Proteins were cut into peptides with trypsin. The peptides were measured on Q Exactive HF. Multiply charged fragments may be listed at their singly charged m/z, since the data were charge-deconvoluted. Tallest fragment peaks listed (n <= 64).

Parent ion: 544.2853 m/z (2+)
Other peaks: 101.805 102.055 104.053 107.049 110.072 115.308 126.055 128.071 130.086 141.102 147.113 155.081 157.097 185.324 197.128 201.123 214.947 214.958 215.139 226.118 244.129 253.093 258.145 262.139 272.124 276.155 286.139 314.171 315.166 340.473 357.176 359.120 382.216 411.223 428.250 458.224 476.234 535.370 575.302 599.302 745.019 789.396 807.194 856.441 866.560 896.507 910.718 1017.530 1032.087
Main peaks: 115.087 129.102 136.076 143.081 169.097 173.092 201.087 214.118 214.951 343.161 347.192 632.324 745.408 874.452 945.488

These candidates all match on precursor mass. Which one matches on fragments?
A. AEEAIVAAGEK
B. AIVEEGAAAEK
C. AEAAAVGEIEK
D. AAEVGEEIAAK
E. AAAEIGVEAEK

E fits best. Ion types: b and y; matched: 3 for A, 4 for B, 7 for C, 4 for D and 12 for E.

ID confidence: firm, 99%
Assignments: 147.113 (y1); 276.155 (y2); 347.192 (y3); 476.234 (y4); 575.302 (y5); 632.324 (y6); 745.408 (y7); 874.452 (y8); 945.488 (y9); 143.081 (b2); 214.118 (b3); 343.161 (b4); 129.102 (y1-H2O); 130.086 (y1-NH3); 258.145 (y2-H2O); 458.224 (y4-H2O); 856.441 (y8-H2O); 115.087 (a2); 315.166 (a4); 157.097 (int(GV)); 173.092 (int(AE-CO)); 201.087 (int(AE)); 272.124 (int(AAE)); 286.139 (int(GVE)); 314.171 (int(AEI)); 357.176 (int(GVEA)); 102.055 (immonium E)